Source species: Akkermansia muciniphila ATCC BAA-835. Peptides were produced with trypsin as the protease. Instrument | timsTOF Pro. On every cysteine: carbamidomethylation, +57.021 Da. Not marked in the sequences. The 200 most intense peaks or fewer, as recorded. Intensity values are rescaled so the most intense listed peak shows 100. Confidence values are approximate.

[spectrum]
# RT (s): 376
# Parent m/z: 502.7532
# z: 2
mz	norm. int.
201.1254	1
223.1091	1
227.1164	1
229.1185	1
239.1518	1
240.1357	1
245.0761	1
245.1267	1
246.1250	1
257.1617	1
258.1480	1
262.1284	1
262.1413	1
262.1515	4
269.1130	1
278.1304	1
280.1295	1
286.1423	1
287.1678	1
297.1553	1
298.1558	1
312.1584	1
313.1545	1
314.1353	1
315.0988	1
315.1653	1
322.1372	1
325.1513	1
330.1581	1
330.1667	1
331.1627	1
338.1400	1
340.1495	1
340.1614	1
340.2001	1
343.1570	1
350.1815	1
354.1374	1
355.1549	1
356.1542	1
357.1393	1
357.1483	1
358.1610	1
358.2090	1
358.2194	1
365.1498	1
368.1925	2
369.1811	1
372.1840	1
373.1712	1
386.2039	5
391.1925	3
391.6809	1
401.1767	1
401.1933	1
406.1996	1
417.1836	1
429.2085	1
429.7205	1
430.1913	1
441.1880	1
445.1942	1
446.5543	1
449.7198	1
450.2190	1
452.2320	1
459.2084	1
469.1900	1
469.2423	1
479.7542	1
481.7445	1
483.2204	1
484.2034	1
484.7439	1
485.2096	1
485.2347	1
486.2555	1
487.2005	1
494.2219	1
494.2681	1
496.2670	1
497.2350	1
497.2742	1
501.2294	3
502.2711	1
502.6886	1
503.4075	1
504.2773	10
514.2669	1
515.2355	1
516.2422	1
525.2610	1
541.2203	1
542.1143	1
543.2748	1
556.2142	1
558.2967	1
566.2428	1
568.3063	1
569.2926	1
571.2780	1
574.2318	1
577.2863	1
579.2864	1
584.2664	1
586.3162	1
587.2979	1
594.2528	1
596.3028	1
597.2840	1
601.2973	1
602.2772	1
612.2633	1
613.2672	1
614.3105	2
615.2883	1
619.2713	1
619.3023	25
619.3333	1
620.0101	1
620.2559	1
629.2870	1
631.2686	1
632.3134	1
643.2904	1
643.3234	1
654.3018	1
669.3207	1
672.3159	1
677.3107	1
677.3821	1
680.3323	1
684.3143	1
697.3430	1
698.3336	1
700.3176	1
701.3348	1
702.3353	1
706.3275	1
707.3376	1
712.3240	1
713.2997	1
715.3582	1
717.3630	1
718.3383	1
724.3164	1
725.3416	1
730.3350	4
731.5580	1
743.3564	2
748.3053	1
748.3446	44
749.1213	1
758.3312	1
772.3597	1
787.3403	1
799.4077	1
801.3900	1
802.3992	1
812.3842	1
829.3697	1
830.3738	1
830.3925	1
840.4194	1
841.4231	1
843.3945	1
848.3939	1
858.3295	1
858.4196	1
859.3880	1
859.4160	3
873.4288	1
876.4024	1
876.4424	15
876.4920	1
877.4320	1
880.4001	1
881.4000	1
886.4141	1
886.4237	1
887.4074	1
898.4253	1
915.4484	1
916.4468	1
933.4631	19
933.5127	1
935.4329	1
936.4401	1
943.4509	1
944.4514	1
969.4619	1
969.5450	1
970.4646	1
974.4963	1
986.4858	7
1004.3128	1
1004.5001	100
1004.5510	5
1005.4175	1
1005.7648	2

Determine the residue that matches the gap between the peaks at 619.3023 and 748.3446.
Here the gap is 129.0423, a match for glutamate (E) with its residue mass of 129.0426.

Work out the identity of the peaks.
y2 +SR = 262.1515 | y3 +E = 391.1925 | y5 +DL = 619.3023 | y6 +E = 748.3446 | y7 +K = 876.4424 | y8 +G = 933.4631 | b3 +AGK = 257.1617 | b4 +E = 386.2039 | b6 +DL = 614.3105 | b7 +E = 743.3564 | b7^2 = 372.1840 | b8 +S = 830.3925 | y2-NH3 = 245.1267 | y5-H2O = 601.2973 | y5-NH3 = 602.2772 | y6-H2O = 730.3350 | y7-H2O = 858.4196 | y7-NH3 = 859.4160 | y7-H2O^2 = 429.7205 | y8-H2O = 915.4484 | b3-H2O = 239.1518 | b3-NH3 = 240.1357 | b4-H2O = 368.1925 | b4-NH3 = 369.1811 | b5-H2O = 483.2204 | b5-NH3 = 484.2034 | b6-H2O = 596.3028 | b6-NH3 = 597.2840 | b7-H2O = 725.3416 | b8-H2O = 812.3842 | a4 = 358.2090 | a6 = 586.3162 | a7 = 715.3582 | a8 = 802.3992 | precursor = 1004.5001 | internal DL = 229.1185 | internal ED = 245.0761 | internal GKE-H2O = 297.1553 | internal GKE = 315.1653 | internal LES = 330.1667 | internal EDL-H2O = 340.1495 | internal EDL = 358.1610 | internal KED = 373.1712 | internal GKED = 430.1913 | internal DLES = 445.1942 | internal KEDL = 486.2555 | internal EDLE = 487.2005 | internal GKE-H2O isotope = 298.1558 | b5-NH3 isotope = 485.2096 | y8-H2O isotope = 916.4468

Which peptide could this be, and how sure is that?
AGKEDLESR, 0.99